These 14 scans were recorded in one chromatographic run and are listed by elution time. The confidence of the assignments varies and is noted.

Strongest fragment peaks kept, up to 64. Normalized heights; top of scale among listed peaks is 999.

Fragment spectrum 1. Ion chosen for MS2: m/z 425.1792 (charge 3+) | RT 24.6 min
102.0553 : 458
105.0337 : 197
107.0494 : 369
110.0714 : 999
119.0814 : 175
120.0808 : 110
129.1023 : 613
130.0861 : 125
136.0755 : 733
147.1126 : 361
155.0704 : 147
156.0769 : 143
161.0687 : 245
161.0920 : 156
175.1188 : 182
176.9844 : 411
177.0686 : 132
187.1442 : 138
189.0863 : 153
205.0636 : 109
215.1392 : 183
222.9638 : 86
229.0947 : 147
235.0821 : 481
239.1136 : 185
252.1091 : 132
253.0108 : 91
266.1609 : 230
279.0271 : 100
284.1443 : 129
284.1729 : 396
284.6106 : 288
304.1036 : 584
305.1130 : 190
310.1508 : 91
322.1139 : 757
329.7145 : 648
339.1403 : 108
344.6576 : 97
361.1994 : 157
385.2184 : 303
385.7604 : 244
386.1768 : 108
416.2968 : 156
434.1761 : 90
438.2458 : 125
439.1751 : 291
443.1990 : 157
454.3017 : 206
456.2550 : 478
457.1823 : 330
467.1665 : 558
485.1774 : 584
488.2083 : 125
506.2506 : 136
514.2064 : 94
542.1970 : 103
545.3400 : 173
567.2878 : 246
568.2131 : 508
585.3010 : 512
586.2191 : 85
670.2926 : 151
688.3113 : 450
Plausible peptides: unassigned

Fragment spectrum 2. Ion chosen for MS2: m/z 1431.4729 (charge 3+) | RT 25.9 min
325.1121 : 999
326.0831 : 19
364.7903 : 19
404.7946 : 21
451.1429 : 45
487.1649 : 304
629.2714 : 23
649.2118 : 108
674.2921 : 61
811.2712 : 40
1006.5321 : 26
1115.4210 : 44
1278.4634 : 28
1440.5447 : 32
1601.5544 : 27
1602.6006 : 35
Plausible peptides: unidentified

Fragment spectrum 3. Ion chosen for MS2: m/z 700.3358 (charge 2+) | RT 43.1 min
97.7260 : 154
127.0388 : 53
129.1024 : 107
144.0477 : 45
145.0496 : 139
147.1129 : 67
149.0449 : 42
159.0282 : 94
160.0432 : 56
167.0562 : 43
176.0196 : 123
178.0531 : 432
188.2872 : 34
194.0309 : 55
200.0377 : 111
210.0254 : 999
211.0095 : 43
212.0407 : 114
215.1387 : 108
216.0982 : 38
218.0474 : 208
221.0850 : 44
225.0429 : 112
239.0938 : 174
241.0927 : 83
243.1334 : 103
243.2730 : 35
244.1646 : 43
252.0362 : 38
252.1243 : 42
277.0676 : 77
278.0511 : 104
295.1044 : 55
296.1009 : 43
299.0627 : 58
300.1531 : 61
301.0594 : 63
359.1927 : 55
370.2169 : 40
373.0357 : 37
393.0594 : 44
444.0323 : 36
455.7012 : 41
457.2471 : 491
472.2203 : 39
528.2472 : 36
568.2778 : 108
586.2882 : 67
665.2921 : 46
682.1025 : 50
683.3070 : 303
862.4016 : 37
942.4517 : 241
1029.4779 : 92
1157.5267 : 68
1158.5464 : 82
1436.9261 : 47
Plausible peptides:
* LEGASPATEGGAPDK (confidence 65%)
Fragment matches: 129.1024 y1-H2O, 147.1129 y1, 215.1387 a2, 243.1334 b2, 300.1531 b3, 359.1927 y3, 942.4517 y10, 1029.4779 y11, 1157.5267 y13

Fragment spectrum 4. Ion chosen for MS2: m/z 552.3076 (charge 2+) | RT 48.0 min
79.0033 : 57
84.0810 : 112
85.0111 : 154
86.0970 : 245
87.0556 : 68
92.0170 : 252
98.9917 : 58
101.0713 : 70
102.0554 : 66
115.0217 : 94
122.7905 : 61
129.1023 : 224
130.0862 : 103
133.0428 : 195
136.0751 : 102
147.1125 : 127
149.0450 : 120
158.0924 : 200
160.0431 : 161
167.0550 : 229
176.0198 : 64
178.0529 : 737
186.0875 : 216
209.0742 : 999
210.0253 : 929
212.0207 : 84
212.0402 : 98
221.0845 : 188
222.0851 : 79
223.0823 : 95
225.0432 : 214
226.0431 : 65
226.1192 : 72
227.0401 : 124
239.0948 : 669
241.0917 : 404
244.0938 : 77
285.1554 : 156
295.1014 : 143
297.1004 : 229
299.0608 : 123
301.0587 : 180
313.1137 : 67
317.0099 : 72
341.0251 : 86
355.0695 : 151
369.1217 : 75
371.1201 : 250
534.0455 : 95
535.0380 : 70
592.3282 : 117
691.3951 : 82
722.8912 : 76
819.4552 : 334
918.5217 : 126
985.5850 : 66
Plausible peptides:
* NAVGAVSSATVK (confidence 80%)
Fragment matches: 84.0810 imm. K-NH3, 87.0556 a1, 129.1023 y1-H2O, 130.0862 y1-NH3, 147.1125 y1, 158.0924 a2, 186.0875 b2, 285.1554 b3, 592.3282 y6, 691.3951 y7, 819.4552 y9, 918.5217 y10

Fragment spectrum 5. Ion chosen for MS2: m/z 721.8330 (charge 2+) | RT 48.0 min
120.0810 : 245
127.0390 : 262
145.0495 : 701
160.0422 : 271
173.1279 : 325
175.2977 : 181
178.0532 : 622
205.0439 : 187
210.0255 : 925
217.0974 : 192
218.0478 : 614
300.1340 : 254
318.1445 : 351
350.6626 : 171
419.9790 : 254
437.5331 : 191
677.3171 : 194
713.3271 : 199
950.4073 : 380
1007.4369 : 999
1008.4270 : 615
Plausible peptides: not identified

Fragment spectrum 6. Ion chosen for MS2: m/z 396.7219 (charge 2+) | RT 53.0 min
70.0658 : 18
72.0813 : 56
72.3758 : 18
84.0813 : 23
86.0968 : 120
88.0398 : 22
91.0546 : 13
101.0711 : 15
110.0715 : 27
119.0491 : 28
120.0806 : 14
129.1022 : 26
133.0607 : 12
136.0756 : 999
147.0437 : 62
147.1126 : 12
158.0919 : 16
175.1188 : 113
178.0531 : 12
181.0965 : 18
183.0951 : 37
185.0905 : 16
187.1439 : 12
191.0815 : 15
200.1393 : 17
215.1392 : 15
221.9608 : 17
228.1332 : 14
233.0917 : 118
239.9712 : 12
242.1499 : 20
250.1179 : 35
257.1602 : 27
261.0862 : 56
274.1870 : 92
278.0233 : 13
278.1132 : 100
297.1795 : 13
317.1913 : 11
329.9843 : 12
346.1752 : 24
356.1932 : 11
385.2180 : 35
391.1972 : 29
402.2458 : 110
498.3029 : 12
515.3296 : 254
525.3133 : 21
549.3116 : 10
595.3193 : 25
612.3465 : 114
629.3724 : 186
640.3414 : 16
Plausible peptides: unidentified

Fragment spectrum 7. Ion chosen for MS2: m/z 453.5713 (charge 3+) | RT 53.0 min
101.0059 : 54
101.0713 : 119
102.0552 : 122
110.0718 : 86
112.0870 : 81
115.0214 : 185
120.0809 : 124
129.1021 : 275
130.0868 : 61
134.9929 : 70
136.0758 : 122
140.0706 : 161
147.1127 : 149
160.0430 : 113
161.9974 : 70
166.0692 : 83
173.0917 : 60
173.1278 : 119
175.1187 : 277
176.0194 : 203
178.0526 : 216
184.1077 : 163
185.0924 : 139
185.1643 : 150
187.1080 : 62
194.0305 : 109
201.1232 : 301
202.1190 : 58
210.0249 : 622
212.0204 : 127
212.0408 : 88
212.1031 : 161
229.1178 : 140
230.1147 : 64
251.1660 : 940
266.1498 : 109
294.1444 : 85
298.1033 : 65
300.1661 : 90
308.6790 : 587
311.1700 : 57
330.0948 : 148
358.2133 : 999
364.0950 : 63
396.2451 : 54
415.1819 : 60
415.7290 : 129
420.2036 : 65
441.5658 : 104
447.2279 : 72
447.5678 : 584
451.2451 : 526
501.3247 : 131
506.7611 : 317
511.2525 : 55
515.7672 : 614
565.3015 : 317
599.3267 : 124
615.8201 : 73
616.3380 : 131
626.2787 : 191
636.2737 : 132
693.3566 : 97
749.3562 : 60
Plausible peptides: no reliable match

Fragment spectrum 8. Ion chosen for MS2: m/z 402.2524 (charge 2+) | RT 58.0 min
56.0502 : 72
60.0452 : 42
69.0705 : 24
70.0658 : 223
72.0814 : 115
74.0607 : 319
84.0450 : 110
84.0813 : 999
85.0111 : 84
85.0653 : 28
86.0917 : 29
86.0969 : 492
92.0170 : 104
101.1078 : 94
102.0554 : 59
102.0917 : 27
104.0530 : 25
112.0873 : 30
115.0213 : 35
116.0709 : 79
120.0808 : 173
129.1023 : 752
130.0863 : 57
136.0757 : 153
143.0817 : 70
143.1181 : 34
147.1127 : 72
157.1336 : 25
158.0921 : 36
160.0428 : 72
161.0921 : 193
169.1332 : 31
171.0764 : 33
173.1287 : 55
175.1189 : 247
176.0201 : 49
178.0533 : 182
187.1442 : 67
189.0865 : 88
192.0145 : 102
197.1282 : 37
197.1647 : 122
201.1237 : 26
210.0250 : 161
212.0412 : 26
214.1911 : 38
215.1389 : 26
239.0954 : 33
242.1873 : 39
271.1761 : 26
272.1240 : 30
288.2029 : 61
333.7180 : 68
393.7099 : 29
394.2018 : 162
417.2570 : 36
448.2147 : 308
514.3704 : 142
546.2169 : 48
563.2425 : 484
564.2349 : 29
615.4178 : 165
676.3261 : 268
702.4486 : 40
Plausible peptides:
* TSTLILR (confidence 85%)
* TSTILIR (confidence 5%)
The sequence fits with Ile and with Leu.
Fragment matches, assuming the first: 60.0452 imm. S, 74.0607 a1, 86.0969 imm. L/I, 112.0873 imm. R-NH3, 158.0921 y1-NH3, 161.0921 a2, 171.0764 b2-H2O, 175.1189 y1, 189.0865 b2, 271.1761 y2-NH3, 272.1240 b3-H2O, 288.2029 y2, 514.3704 y4, 615.4178 y5, 702.4486 y6

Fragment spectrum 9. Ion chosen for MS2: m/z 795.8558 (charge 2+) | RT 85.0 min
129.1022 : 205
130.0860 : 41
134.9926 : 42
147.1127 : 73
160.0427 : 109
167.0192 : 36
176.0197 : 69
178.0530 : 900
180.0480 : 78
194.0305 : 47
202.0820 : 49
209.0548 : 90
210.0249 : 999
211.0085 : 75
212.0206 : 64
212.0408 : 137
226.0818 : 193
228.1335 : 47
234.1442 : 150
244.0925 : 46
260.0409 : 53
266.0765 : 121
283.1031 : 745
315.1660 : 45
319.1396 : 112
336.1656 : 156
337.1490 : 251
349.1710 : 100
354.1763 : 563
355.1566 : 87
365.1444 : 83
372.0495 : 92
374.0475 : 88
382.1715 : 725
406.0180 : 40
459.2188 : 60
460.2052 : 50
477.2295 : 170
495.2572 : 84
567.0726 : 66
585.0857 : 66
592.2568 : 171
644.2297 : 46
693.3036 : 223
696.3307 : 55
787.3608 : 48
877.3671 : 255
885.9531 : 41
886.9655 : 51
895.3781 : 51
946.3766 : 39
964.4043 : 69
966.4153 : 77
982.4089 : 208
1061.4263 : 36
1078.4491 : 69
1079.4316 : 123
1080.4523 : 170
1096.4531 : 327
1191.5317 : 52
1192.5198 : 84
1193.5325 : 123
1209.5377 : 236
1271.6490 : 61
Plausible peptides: no confident match

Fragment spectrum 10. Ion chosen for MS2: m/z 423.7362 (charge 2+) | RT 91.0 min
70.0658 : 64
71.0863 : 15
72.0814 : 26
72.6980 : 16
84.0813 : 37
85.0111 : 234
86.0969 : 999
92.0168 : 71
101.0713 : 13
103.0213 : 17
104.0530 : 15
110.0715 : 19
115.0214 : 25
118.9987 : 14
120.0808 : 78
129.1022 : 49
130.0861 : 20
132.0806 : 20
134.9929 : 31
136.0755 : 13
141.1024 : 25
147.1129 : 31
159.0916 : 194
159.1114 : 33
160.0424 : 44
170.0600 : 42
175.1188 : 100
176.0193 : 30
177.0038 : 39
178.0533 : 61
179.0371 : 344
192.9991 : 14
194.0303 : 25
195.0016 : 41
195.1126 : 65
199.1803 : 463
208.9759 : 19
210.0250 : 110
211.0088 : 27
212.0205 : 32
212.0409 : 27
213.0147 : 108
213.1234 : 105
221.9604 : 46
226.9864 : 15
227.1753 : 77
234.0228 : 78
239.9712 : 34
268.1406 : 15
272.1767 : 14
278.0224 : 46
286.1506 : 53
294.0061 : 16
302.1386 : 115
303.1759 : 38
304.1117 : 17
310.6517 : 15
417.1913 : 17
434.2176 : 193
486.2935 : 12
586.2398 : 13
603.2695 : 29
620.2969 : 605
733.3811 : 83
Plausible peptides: none found

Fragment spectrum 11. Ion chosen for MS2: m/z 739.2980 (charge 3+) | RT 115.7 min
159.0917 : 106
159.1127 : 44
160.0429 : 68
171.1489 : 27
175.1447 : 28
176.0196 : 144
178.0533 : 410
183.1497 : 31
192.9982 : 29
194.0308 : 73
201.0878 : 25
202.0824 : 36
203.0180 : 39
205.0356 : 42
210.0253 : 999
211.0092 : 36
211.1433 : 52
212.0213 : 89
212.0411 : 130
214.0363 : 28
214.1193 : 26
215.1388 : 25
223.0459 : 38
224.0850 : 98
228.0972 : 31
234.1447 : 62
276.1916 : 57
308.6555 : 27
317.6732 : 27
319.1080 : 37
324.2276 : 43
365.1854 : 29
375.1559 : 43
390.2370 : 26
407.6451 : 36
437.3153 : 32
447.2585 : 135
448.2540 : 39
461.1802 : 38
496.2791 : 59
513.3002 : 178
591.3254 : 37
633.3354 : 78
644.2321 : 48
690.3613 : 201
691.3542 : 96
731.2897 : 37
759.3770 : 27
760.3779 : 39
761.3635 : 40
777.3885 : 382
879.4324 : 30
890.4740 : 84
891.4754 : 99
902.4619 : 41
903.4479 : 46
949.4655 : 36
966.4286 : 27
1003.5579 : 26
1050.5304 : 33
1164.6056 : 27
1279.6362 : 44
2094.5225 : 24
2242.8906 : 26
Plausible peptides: no reliable match

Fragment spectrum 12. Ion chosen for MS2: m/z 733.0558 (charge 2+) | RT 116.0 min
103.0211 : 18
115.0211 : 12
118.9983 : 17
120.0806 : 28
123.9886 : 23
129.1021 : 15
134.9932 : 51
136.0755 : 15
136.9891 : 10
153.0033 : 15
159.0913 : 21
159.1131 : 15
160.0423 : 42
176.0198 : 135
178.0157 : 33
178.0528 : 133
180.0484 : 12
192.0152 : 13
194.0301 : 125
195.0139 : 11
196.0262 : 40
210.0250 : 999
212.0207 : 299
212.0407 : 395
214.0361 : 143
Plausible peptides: unidentified

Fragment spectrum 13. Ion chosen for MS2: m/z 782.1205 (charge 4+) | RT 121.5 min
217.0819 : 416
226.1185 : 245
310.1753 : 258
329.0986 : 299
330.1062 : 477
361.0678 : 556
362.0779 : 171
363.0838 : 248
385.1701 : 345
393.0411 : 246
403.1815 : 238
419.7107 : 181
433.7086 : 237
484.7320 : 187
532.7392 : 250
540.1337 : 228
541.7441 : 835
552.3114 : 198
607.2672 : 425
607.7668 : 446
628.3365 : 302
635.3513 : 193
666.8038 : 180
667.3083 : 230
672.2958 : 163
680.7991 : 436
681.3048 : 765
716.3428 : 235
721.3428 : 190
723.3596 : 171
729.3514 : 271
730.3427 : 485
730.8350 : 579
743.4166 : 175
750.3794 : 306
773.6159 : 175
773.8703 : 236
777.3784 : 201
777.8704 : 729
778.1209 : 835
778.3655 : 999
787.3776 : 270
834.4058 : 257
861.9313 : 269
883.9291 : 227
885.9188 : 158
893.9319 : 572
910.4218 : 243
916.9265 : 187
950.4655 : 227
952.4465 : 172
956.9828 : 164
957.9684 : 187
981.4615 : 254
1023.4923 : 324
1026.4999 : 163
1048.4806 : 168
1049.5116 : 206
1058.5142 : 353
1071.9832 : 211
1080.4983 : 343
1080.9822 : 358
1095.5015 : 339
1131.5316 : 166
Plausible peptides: unidentified

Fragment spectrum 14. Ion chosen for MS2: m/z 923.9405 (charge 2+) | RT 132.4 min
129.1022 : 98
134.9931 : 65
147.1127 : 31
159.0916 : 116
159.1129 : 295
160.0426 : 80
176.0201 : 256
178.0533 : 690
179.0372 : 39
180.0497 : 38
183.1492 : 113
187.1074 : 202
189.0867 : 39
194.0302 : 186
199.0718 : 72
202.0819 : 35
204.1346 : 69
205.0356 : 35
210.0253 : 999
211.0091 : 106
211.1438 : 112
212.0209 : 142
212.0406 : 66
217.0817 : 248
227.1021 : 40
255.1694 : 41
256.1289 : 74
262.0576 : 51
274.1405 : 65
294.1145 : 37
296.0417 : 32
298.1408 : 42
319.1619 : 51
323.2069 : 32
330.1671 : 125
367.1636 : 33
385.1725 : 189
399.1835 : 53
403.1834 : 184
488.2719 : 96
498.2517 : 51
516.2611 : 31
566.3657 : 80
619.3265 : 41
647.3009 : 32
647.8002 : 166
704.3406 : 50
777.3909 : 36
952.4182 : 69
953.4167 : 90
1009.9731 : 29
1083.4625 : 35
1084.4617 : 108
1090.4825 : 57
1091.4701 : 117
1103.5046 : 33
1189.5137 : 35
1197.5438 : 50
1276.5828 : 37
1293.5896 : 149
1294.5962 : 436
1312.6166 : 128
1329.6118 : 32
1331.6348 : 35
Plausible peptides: no confident match

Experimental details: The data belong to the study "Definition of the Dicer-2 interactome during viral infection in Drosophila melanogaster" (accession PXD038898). Derived from Drosophila melanogaster. The study maps in vivo protein partners of Dicer-2 in adult fruit flies by anti-GFP immunoprecipitation and mass spectrometry. Dicer-2 null flies complemented with wild-type, helicase-mutant or RNase III-mutant GFP::Dicer-2 were compared with control lines (wild-type and GFP-expressing) after mock (TRIS) or Drosophila C virus injection, in triplicate. Conditions of this sample: material: whole adult flies; extract: anti-GFP immunoprecipitate. The protease used was trypsin. The instrument used was Q Exactive.